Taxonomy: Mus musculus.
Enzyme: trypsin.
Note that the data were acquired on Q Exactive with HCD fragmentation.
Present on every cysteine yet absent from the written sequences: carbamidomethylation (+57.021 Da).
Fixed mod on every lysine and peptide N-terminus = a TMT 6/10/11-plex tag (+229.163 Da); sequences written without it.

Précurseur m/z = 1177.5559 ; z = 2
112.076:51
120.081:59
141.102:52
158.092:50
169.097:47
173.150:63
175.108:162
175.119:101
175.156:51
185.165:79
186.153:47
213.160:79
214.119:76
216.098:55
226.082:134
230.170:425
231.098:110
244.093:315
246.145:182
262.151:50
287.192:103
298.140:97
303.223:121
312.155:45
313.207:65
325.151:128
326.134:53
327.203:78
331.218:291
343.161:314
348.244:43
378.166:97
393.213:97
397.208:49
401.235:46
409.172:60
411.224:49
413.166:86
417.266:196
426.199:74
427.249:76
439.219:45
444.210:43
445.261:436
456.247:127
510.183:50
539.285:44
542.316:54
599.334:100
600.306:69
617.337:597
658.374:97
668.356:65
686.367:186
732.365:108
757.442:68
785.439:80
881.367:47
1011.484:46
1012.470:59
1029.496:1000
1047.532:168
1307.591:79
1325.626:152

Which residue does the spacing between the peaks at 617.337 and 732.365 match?
With a residue mass of 115.027, aspartate (D) matches the gap of 115.028.

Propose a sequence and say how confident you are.
TNPGSVFDYDPAEDNIQSR 0.99

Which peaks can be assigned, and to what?
F immonium = 120.081 | int PA-CO = 141.102 | y1-NH3 = 158.092 | int PA = 169.097 | y1 = 175.119 | int QS = 216.098 | cleaved tag = 230.170 | y2 = 262.151 | int PAE = 298.140 | a1 = 303.223 | b1 = 331.218 | int DNI = 343.161 | int DPAE = 413.166 | a2 = 417.266 | b2-H2O = 427.249 | b2 = 445.261 | b3 = 542.316 | b4 = 599.334 | y5-NH3 = 600.306 | y5 = 617.337 | a5 = 658.374 | b5-H2O = 668.356 | b5 = 686.367 | y6 = 732.365 | a6 = 757.442 | b6 = 785.439 | y9-H2O = 1011.484 | y9 = 1029.496 | b8 = 1047.532 | y11 = 1307.591 | b10 = 1325.626

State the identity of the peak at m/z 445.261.
The signal at m/z 445.261 is annotated b2: the first 2 residues (TN), charge 1+.

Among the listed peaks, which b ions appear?
b1, b2, b3, b4, b5, b6, b8 and b10.

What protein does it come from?
Nebulin (Neb, A0A571BF58), residues 7355 to 7373 (not unique: other genes encoding it, 1).